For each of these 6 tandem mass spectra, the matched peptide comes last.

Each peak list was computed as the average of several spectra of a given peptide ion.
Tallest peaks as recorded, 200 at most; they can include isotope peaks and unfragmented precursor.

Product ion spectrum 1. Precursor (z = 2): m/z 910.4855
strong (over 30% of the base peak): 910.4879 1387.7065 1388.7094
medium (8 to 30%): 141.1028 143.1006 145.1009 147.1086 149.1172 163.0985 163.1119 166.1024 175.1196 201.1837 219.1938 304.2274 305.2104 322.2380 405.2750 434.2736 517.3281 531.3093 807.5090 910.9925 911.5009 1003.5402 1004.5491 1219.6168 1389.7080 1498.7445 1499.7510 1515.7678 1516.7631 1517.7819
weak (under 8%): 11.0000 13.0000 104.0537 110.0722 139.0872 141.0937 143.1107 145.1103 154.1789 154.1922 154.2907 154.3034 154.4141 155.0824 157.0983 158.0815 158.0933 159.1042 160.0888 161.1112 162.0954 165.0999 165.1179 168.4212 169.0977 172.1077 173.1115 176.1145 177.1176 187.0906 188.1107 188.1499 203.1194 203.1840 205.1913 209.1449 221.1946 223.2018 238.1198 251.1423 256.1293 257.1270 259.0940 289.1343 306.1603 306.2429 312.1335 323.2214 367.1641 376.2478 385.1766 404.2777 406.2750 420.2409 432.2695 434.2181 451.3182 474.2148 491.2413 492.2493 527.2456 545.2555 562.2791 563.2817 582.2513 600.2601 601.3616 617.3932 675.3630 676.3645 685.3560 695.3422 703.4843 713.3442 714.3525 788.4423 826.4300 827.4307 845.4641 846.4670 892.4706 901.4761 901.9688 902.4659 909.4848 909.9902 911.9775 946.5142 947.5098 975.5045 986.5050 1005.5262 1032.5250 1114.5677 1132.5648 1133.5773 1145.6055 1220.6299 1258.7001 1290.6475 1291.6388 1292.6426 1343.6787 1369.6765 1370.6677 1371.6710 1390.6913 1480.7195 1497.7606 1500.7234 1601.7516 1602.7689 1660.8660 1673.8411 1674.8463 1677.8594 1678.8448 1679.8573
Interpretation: [+304.2054]-QPASEGTGIIAGGAMR
Est. probability: 99%
Peaks accounted for: Imm-M = 104.0537 | y1-NH3+ = 158.0933 | y1+ = 175.1196 | int PAS-H2O = 238.1198 | int PAS = 256.1293 | int AGGA = 257.1270 | y2-NH3+ = 289.1343 | intact tag = 305.2104 | y2+ = 306.1603 | int PASE = 385.1766 | a1+ = 405.2750 | a1+ isotope = 406.2750 | y4+ = 434.2181 | y5-NH3+ = 474.2148 | y5+ = 491.2413 | y5+ isotope = 492.2493 | y6-NH3+ = 545.2555 | y6+ = 562.2791 | y6+ isotope = 563.2817 | b3+ = 601.3616 | y7+ = 675.3630 | y7+ isotope = 676.3645 | y15-H2O++ = 685.3560 | y8+ = 788.4423 | y9+ = 845.4641 | y9+ isotope = 846.4670 | precursor-H2O++ = 901.4761 | precursor-NH3++ = 901.9688 | precursor-NH3++ isotope = 902.4659 | precursor++ = 910.4879 | precursor++ isotope = 910.9925 | precursor++ 2nd isotope = 911.5009 | y10+ = 946.5142 | a7+ = 947.5098 | b7+ = 975.5045 | y11-NH3+ = 986.5050 | y11+ = 1003.5402 | y11+ isotope = 1004.5491 | b8+ = 1032.5250 | y12-H2O+ = 1114.5677 | y12+ = 1132.5648 | y12+ isotope = 1133.5773 | b9+ = 1145.6055 | y13+ = 1219.6168 | y13+ isotope = 1220.6299 | b10+ = 1258.7001 | y14+ = 1290.6475 | y14+ isotope = 1291.6388 | y14+ 2nd isotope = 1292.6426 | y15-NH3+ = 1370.6677 | y15-NH3+ isotope = 1371.6710 | y15+ = 1387.7065 | y15+ isotope = 1388.7094 | y15+ 2nd isotope = 1389.7080 | y15+ 3rd isotope = 1390.6913

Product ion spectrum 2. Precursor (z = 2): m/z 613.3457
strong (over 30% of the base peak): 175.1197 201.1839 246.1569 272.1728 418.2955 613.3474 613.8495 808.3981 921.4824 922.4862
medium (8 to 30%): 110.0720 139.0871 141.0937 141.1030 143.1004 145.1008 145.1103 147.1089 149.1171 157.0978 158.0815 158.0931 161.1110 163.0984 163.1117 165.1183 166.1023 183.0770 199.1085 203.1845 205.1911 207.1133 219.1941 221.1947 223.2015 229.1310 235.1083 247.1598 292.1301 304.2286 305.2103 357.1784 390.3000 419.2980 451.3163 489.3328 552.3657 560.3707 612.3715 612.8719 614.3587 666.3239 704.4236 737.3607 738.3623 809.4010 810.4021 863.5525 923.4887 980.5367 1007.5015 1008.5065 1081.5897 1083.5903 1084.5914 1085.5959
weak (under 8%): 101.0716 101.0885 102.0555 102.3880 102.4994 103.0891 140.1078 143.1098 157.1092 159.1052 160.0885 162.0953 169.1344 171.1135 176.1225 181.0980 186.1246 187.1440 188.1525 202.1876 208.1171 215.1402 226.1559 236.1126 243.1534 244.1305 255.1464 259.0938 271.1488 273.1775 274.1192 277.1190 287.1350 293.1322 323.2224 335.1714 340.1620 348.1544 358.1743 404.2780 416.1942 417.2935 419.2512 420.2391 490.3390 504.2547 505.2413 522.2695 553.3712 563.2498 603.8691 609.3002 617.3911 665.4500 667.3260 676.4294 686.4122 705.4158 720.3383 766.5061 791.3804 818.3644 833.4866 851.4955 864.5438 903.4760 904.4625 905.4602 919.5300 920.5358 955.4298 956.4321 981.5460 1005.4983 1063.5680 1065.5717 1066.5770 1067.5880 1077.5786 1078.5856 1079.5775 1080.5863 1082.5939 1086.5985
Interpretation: [+304.2054]-LAAGSFEAR
Est. probability: 99%
Peaks accounted for: Imm-E = 102.0555 | y1-H2O+ = 157.1092 | y1-NH3+ = 158.0931 | y1+ = 175.1197 | y1+ isotope = 176.1225 | y2-NH3+ = 229.1310 | y2+ = 246.1569 | y2+ isotope = 247.1598 | int GSF-H2O = 274.1192 | int AAGS = 287.1350 | int GSF = 292.1301 | int GSF isotope = 293.1322 | intact tag = 305.2103 | int FEA = 348.1544 | y3-NH3+ = 358.1743 | a1+ = 390.3000 | b1+ = 418.2955 | b1+ isotope = 419.2980 | b2+ = 489.3328 | b2+ isotope = 490.3390 | y4-H2O+ = 504.2547 | y4-NH3+ = 505.2413 | y4+ = 522.2695 | b3+ = 560.3707 | y5+ = 609.3002 | precursor++ = 613.3474 | precursor++ isotope = 613.8495 | precursor++ 2nd isotope = 614.3587 | b4+ = 617.3911 | y6+ = 666.3239 | y6+ isotope = 667.3260 | a5+ = 676.4294 | b5-H2O+ = 686.4122 | b5+ = 704.4236 | b5+ isotope = 705.4158 | y7-NH3+ = 720.3383 | y7+ = 737.3607 | y7+ isotope = 738.3623 | y8-NH3+ = 791.3804 | y8+ = 808.3981 | y8+ isotope = 809.4010 | y8+ 2nd isotope = 810.4021 | b6-H2O+ = 833.4866 | b6+ = 851.4955 | b7+ = 980.5367 | b7+ isotope = 981.5460

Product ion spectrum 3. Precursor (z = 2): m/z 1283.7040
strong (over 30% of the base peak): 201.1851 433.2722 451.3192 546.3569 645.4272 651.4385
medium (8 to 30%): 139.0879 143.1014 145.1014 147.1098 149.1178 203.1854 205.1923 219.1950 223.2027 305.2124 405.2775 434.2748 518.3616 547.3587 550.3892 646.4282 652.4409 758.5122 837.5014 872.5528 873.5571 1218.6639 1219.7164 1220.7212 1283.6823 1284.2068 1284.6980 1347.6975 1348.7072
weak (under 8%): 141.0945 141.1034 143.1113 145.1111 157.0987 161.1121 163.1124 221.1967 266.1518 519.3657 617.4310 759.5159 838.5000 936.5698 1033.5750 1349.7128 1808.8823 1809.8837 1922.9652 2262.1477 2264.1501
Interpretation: [+304.2054]-QIVLNC[+57.0215]GEEPSVVAN[+0.9840]TVK[+304.2054]
Est. probability: 99%
Peaks accounted for: intact tag = 305.2124 | a1+ = 405.2775 | b1+ = 433.2722 | b1+ isotope = 434.2748 | y1+ = 451.3192 | a2+ = 518.3616 | a2+ isotope = 519.3657 | b2+ = 546.3569 | b2+ isotope = 547.3587 | y2+ = 550.3892 | a3+ = 617.4310 | b3+ = 645.4272 | b3+ isotope = 646.4282 | y3+ = 651.4385 | y3+ isotope = 652.4409 | b4+ = 758.5122 | b4+ isotope = 759.5159 | y5+ = 837.5014 | y5+ isotope = 838.5000 | b5+ = 872.5528 | b5+ isotope = 873.5571 | y6+ = 936.5698 | y9+ = 1219.7164 | y9+ isotope = 1220.7212 | b9+ = 1347.6975 | b9+ isotope = 1348.7072 | b9+ 2nd isotope = 1349.7128

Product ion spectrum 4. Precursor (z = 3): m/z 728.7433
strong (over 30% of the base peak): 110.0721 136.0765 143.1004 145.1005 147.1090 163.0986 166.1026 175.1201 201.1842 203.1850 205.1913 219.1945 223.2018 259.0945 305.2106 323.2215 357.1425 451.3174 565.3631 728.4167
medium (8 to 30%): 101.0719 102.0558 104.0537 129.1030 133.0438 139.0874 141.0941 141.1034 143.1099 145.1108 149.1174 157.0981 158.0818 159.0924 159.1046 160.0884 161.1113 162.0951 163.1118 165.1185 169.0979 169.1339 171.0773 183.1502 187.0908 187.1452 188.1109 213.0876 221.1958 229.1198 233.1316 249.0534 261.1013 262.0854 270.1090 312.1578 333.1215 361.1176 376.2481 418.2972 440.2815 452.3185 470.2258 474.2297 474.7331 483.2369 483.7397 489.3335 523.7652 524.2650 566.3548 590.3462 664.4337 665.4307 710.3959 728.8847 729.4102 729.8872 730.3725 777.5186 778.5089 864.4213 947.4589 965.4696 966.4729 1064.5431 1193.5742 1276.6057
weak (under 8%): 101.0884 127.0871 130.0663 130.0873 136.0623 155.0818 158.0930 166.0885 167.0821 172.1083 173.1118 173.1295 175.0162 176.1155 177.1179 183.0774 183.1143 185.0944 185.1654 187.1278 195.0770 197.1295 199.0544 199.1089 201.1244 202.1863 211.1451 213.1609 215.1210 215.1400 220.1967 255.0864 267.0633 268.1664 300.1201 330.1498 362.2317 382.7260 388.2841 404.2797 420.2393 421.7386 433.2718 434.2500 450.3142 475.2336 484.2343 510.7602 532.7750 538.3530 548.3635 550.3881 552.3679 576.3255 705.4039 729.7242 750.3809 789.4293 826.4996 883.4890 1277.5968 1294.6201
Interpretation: [+304.2054]-PSTC[+57.0215]NTVETLLVNK[+304.2054]
Est. probability: 90%
Peaks accounted for: Imm-E = 102.0558 | Imm-C(cam) = 133.0438 | intact tag = 305.2106 | y1+ = 451.3174 | y1+ isotope = 452.3185 | y2+ = 565.3631 | b3+ = 590.3462 | y3+ = 664.4337 | y3+ isotope = 665.4307 | b4+ = 750.3809 | y4+ = 777.5186 | y4+ isotope = 778.5089 | y11-NH3++ = 789.4293 | b5+ = 864.4213 | y13-NH3++ = 883.4890 | b6-H2O+ = 947.4589 | b6+ = 965.4696 | b6+ isotope = 966.4729 | b7+ = 1064.5431 | b8+ = 1193.5742 | b9-H2O+ = 1276.6057 | b9-H2O+ isotope = 1277.5968 | b9+ = 1294.6201

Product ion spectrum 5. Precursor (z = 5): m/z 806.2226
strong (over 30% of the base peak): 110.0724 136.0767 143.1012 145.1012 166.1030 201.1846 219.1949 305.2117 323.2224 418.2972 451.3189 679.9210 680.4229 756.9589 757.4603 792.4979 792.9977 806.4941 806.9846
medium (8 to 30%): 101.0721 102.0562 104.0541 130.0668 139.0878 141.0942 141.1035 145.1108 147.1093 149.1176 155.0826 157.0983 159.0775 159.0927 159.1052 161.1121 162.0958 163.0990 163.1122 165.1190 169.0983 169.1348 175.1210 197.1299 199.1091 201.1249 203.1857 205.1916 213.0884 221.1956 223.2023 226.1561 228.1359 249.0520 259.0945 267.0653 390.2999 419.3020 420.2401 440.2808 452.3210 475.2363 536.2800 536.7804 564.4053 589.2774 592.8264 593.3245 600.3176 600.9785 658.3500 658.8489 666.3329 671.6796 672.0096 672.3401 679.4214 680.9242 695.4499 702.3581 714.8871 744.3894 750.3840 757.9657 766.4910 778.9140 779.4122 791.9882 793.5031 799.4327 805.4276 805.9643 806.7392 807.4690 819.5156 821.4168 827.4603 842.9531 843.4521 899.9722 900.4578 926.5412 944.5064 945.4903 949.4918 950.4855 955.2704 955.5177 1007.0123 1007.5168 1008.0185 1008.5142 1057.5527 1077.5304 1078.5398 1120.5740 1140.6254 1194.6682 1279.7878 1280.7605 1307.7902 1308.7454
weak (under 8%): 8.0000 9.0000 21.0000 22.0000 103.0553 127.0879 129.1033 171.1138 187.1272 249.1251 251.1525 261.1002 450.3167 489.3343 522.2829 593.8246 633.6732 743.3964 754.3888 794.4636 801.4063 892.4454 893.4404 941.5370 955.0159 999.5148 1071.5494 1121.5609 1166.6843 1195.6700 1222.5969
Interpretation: [+304.2054]-REAEGSHIMLGAQNVDLNLSGAFTGETSAAMLK[+304.2054]
Est. probability: 90%
Peaks accounted for: Imm-Q = 101.0721 | Imm-E = 102.0562 | Imm-M = 104.0541 | Imm-H = 110.0724 | y1++ = 226.1561 | intact tag = 305.2117 | y1+ = 451.3189 | y1+ isotope = 452.3210 | b7++ = 536.2800 | b7++ isotope = 536.7804 | y2+ = 564.4053 | b8++ = 592.8264 | b8++ isotope = 593.3245 | b8++ 2nd isotope = 593.8246 | b14+++ = 600.3176 | b9++ = 658.3500 | b9++ isotope = 658.8489 | b16+++ = 671.6796 | b16+++ isotope = 672.0096 | b16+++ 2nd isotope = 672.3401 | y3+ = 695.4499 | b10++ = 714.8871 | b11++ = 743.3964 | y4+ = 766.4910 | b12++ = 778.9140 | b12++ isotope = 779.4122 | b13++ = 842.9531 | b13++ isotope = 843.4521 | b14++ = 899.9722 | b15++ = 949.4918 | y17-NH3++ = 999.5148 | b16++ = 1007.0123 | b16++ isotope = 1007.5168 | b16++ 2nd isotope = 1008.0185 | b16++ 3rd isotope = 1008.5142 | b7+ = 1071.5494 | b18++ = 1120.5740 | y9-NH3+ = 1194.6682 | y9-NH3+ isotope = 1195.6700

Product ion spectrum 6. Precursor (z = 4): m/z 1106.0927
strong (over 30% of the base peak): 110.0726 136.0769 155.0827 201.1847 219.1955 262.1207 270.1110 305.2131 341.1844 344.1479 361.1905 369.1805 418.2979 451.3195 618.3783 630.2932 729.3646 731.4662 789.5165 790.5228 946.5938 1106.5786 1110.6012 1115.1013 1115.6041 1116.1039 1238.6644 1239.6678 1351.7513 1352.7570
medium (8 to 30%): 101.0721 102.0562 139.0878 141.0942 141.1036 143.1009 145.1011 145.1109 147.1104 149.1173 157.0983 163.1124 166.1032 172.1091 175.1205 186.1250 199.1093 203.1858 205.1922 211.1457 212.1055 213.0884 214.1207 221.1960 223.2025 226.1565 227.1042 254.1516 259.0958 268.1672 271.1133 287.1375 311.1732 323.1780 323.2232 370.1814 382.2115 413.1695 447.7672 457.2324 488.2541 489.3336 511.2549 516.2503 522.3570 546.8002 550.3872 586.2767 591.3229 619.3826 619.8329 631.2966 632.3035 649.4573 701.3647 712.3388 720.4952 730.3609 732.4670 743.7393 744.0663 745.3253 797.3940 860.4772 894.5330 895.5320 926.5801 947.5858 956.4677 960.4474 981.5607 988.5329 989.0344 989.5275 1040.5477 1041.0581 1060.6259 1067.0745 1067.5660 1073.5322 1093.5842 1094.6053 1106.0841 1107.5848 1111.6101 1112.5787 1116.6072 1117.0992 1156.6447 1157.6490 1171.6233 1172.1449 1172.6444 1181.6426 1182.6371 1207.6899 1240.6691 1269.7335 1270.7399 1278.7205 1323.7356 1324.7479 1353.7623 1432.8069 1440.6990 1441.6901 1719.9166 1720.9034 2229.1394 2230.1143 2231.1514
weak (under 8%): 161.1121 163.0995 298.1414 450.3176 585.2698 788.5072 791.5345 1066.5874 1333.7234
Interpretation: [+304.2054]-LAEIYSEAGLPDGVFNVLPGVGAETGQYLTEHPGIAK[+304.2054]
Est. probability: 99%
Peaks accounted for: Imm-Q = 101.0721 | Imm-E = 102.0562 | Imm-H = 110.0726 | Imm-Y = 136.0769 | int PG = 155.0827 | int GV = 157.0983 | int NV-CO = 186.1250 | int LP = 211.1457 | int PD = 213.0884 | int NV = 214.1207 | int PGV = 254.1516 | int FN = 262.1207 | int GLP = 268.1672 | int PDG = 270.1110 | int PDG isotope = 271.1133 | int TGQ = 287.1375 | intact tag = 305.2131 | int PGVG = 311.1732 | int VFN = 361.1905 | int PDGV = 369.1805 | int PDGV isotope = 370.1814 | int PGVGA = 382.2115 | b1+ = 418.2979 | y1+ = 451.3195 | b2+ = 489.3336 | int PGVGAE = 511.2549 | int PDGVF = 516.2503 | y2+ = 522.3570 | b3+ = 618.3783 | b3+ isotope = 619.3826 | int PDGVFN = 630.2932 | int PDGVFN isotope = 631.2966 | int PDGVFN 2nd isotope = 632.3035 | b4+ = 731.4662 | b4+ isotope = 732.4670 | y19+++ = 743.7393 | y19+++ isotope = 744.0663 | y5+ = 789.5165 | y5+ isotope = 790.5228 | y5+ 2nd isotope = 791.5345 | b5+ = 894.5330 | b5+ isotope = 895.5320 | y6+ = 926.5801 | b6+ = 981.5607 | y16++ = 988.5329 | y16++ isotope = 989.0344 | y16++ 2nd isotope = 989.5275 | y18++ = 1066.5874 | y18++ isotope = 1067.0745 | y18++ 2nd isotope = 1067.5660 | precursor++++ = 1106.0841 | b7+ = 1110.6012 | b7+ isotope = 1111.6101 | y19++ = 1115.1013 | y19++ isotope = 1115.6041 | y19++ 2nd isotope = 1116.1039 | y19++ 3rd isotope = 1116.6072 | y8+ = 1156.6447 | y8+ isotope = 1157.6490 | y20++ = 1171.6233 | b8+ = 1181.6426 | b8+ isotope = 1182.6371 | b9+ = 1238.6644 | b9+ isotope = 1239.6678 | b9+ 2nd isotope = 1240.6691 | y9+ = 1269.7335 | y9+ isotope = 1270.7399 | a10+ = 1323.7356 | a10+ isotope = 1324.7479 | b10-H2O+ = 1333.7234 | b10+ = 1351.7513 | b10+ isotope = 1352.7570 | b10+ 2nd isotope = 1353.7623 | y10+ = 1432.8069 | b14+ = 1719.9166 | b14+ isotope = 1720.9034 | y19+ = 2229.1394 | y19+ isotope = 2230.1143 | y19+ 2nd isotope = 2231.1514

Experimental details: The specimen is from Escherichia coli. Dissociation method: HCD.